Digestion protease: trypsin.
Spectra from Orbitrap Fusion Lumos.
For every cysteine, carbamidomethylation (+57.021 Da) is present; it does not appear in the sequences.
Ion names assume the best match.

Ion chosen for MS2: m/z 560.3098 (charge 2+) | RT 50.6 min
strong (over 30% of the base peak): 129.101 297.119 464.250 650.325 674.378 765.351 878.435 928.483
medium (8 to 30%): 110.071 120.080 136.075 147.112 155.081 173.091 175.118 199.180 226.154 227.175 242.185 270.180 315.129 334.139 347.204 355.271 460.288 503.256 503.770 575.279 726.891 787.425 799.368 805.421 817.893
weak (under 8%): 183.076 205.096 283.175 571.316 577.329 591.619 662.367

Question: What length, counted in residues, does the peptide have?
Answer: 10 amino acid residues.

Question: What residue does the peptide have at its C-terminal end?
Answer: It is arginine (R).

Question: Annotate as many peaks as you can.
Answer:
175.118  y1 +R
503.256  y5
650.325  y6 +F
765.351  y7 +D
878.435  y8 +I
503.770  y9²⁺ +K
242.185  b2 +LK
355.271  b3 +I
928.483  b9-NH3
464.250  b9-H2O²⁺
205.096  int. FG
334.139  int. FGE
120.080  Imm-F

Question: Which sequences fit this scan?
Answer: LKIDFGEAAR (prob. 0.99)

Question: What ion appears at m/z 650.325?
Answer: The ion y6 accounts for m/z 650.325: the last 6 residues (FGEAAR), charge 1+.